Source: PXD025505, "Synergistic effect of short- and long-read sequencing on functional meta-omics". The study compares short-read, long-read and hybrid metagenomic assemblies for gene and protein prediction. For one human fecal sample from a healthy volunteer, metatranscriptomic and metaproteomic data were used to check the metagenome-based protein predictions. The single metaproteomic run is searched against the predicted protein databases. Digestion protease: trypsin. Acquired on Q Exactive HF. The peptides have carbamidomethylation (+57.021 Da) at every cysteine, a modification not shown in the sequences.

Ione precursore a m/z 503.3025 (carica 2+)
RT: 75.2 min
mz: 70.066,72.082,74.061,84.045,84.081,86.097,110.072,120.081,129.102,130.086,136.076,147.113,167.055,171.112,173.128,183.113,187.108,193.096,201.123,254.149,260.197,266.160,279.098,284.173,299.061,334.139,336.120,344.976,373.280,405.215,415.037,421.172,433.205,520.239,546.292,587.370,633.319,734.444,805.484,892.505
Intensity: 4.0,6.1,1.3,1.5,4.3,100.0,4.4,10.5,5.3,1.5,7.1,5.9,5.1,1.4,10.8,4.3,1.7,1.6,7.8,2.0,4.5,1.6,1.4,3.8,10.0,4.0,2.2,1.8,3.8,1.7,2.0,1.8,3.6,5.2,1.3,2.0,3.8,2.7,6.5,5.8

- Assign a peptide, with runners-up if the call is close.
  ISAFDVILK (almost certain, 99%)

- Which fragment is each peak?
  86.10 imm. L/I; 173.13 a2; 120.08 imm. F; 201.12 b2; 805.48 y7; 72.08 imm. V; 147.11 y1; 892.51 y8; 129.10 y1-H2O; 260.20 y2; 84.08 imm. K-NH3; 183.11 b2-H2O; 334.14 int AFD; 373.28 y3; 633.32 b6; 433.21 int AFDV; 734.44 y6; 254.15 b3-H2O; 587.37 y5; 421.17 int SAFD; 130.09 y1-NH3

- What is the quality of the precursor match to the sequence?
  Referenced to the computed m/z of 503.3026, the error is -0.2 ppm.

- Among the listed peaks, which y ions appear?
  y1, y2, y3, y5, y6, y7 and y8.

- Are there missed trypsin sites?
  No.